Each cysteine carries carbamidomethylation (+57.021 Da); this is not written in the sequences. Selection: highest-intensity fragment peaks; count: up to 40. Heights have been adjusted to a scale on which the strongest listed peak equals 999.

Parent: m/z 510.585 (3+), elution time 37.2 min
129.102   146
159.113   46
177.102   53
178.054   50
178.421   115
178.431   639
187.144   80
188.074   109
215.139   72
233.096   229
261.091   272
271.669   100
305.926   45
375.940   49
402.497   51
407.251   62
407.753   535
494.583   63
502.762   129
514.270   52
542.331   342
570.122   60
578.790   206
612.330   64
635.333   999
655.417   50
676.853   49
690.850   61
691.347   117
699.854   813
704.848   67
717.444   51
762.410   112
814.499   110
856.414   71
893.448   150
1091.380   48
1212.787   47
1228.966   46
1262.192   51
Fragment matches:
- 233.096: a2
- 261.091: b2
- 514.270: y9(2+)
- 578.790: y10(2+)
- 635.333: y11(2+)
- 690.850: y12-H2O(2+)
- 691.347: y12-NH3(2+)
- 699.854: y12(2+)
First choice: MELERPGGNEIT(fo)R [35%]; other [65%]

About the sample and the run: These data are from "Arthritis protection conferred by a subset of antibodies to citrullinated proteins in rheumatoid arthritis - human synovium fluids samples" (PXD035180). This sample is of Homo sapiens origin. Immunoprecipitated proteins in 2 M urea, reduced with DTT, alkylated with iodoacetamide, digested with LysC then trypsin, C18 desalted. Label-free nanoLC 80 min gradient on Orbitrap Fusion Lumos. Recorded for this sample: material: synovial fluid, immunoprecipitated; clinical group: rheumatoid arthritis. Protease for the digest: trypsin. Fragment spectra were generated by HCD and measured on Orbitrap Fusion Lumos.